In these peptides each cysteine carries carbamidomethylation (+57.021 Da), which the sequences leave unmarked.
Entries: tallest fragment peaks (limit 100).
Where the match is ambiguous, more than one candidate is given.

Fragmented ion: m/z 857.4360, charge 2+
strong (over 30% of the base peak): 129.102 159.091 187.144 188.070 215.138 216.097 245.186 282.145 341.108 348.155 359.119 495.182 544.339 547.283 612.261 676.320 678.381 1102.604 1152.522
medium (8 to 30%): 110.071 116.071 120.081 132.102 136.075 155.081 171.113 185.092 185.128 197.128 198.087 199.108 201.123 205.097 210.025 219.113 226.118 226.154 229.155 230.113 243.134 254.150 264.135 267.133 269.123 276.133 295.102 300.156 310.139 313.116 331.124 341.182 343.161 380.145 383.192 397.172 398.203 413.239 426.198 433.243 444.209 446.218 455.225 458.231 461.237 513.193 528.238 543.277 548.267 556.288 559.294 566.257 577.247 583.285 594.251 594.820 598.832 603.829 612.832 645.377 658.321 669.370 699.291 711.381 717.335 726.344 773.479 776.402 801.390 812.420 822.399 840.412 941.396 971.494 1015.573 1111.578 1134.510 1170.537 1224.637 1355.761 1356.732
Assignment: EGGDPGVSNQKTPTTIL
P(correct): 0.99
Chemical formula: C72H120N20O28
Calculated monoisotopic mass: 1712.8581 Da
Precursor mass error: -0.4 ppm
Matched intensity: 40%
Backbone bonds with an ion: 9 of 16
Protein match: Heat shock 70 kDa protein 12A (HSPA12A, O43301)
Organism: Homo sapiens
Precursor neutral mass: 1712.857 Da
Order not shown by the fragments: E1-D4, P5-G6, N9-Q10, P13-T15
Matched peaks:
132.10,y1
216.10,a3
245.19,y2
254.15,internal PGV
282.15,internal TPT-H2O
300.16,internal TPT
331.12,a4
341.11,b4-H2O
341.18,internal PGVS
359.12,b4
413.24,internal PTTI
455.23,internal PGVSN
495.18,b6-H2O
513.19,b6
544.34,y5
583.29,internal PGVSNQ
594.25,b7-H2O
612.26,b7
645.38,y6
669.37,y13-H2O(2+)
678.38,y13(2+)
699.29,b8
726.34,b15-H2O(2+)
773.48,y7
941.40,b10
1015.57,y9
1102.60,y10
1152.52,b12-H2O
1170.54,b12
1355.76,y13

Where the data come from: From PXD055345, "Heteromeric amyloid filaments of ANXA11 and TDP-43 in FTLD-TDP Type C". The origin of the sample is Homo sapiens. Recorded for this sample: material: prefrontal cortex, sarkosyl-insoluble filament extract; clinical group: FTLD-TDP type C; extract: sarkosyl-insoluble, chymotrypsin digest; fraction: 1. Protein digestion was performed with chymotrypsin. Precursors were fragmented using HCD; instrument: Q Exactive Plus.